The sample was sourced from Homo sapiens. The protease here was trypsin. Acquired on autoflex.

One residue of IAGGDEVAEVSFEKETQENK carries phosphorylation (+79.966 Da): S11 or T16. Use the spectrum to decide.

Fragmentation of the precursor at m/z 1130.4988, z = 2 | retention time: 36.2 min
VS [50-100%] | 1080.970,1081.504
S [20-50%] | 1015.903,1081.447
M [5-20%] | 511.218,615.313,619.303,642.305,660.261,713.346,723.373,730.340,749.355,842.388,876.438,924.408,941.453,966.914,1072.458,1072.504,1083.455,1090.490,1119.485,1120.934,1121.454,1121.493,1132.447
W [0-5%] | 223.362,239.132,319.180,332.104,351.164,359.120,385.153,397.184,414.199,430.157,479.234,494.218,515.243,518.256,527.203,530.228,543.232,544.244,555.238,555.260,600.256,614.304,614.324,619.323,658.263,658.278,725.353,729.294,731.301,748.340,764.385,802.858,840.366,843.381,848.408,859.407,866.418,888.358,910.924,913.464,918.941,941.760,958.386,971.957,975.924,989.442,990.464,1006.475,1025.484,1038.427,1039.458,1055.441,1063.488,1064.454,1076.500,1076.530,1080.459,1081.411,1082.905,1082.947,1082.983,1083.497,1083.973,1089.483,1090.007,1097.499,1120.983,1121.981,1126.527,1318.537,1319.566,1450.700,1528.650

Take y5 at 619.303, y6 at 748.340 and y7 at 876.438: this evidence fits S11 and not T16. The peptide is IAGGDEVAEVS[Phospho]FEKETQENK; the site is S11.

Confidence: 99%
Ions assigned:
  359.120 GGDE internal
  414.199 b5
  515.243 a6
  518.256 y4
  543.232 b6
  619.303 y5
  642.305 b7
  713.346 b8
  725.353 y12-H3PO4 2+
  730.340 y6-H2O
  748.340 y6
  842.388 b9
  859.407 y7-NH3
  876.438 y7
  913.464 a10
  941.453 b10
  989.442 y18-H3PO4 2+
  1038.427 y18 2+
  1081.504 precursor-H3PO4 2+
  1121.493 precursor-H2O 2+
  1121.981 precursor-NH3 2+
  1319.566 y10